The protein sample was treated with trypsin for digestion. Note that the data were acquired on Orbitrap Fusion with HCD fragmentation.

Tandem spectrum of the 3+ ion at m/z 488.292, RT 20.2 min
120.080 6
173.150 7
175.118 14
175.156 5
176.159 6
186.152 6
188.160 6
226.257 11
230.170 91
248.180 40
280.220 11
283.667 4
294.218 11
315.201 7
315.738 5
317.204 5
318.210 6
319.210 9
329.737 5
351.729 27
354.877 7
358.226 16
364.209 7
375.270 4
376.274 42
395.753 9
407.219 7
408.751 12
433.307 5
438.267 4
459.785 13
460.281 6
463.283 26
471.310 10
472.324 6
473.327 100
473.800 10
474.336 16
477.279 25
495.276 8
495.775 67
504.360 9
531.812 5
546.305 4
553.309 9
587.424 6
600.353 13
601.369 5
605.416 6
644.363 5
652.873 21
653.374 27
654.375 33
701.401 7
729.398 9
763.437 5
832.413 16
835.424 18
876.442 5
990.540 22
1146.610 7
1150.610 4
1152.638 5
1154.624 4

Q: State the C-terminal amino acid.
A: Residue: lysine (K).

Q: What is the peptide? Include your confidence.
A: {"[TMT6plex]-K[TMT6plex]AC[Carbamidomethyl]GDPK[TMT6plex]": "very high, 98%"}

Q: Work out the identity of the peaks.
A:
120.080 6 ?
173.150 7 ?
175.118 14 ?
175.156 5 ?
176.159 6 ?
186.152 6 ?
188.160 6 ?
226.257 11 ?
230.170 91 intact tag
248.180 40 ?
280.220 11 ?
283.667 4 ?
294.218 11 b_1++
315.201 7 ?
315.738 5 ?
317.204 5 ?
318.210 6 ?
319.210 9 ?
329.737 5 b_2++
351.729 27 ?
354.877 7 ?
358.226 16 ?
364.209 7 ?
375.270 4 ?
376.274 42 y_1
395.753 9 ?
407.219 7 ?
408.751 12 ?
433.307 5 ?
438.267 4 ?
459.785 13 ?
460.281 6 ?
463.283 26 ?
471.310 10 ?
472.324 6 ?
473.327 100 y_2
473.800 10 ?
474.336 16 ?
477.279 25 ?
495.276 8 ?
495.775 67 b_5++
504.360 9 ?
531.812 5 ?
546.305 4 ?
553.309 9 ?
587.424 6 b_1
600.353 13 ?
601.369 5 ?
605.416 6 ?
644.363 5 ?
652.873 21 ?
653.374 27 ?
654.375 33 ?
701.401 7 ?
729.398 9 ?
763.437 5 ?
832.413 16 ?
835.424 18 ?
876.442 5 y_6
990.540 22 b_5
1146.610 7 ?
1150.610 4 ?
1152.638 5 ?
1154.624 4 ?

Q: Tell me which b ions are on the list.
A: b1, b2 and b5.

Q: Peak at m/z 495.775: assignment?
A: The ion b_5++ gives the peak at m/z 495.775; it corresponds to the first 5 residues (KACGD), charge 2+.